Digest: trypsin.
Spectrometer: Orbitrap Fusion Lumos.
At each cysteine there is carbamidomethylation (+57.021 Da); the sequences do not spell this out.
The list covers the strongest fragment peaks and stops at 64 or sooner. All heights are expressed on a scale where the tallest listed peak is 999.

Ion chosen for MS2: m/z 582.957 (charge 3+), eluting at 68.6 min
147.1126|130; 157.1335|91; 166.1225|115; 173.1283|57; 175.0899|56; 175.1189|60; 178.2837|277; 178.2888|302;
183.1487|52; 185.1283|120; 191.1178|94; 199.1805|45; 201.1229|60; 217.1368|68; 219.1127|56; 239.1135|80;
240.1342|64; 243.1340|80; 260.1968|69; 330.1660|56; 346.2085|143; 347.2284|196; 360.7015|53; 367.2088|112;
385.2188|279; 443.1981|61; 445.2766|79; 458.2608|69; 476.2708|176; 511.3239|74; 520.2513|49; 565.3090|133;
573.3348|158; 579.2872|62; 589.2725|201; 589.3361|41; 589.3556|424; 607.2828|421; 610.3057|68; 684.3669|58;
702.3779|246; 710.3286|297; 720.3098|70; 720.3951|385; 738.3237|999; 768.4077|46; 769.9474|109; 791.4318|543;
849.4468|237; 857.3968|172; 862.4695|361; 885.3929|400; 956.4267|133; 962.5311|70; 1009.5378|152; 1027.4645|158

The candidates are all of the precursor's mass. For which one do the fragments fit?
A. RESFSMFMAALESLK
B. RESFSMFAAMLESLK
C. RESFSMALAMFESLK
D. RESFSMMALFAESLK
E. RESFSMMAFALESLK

Which one? B, RESFSMFAAMLESLK.

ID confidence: 0.99
Fragment annotation:
147.1126	y1
260.1968	y2
347.2284	y3
476.2708	y4
589.3556	y5
720.3951	y6
360.7015	y6++
791.4318	y7
862.4695	y8
1009.5378	y9
520.2513	b4
607.2828	b5
738.3237	b6
885.3929	b7
443.1981	b7++
956.4267	b8
1027.4645	b9
458.2608	y4-H2O
702.3779	y6-H2O
589.2725	b5-H2O
720.3098	b6-H2O
579.2872	a5
710.3286	a6
857.3968	a7
173.1283	SL-CO internal
191.1178	FA-CO internal
201.1229	SL internal
219.1127	FA internal
243.1340	LE internal
330.1660	LES internal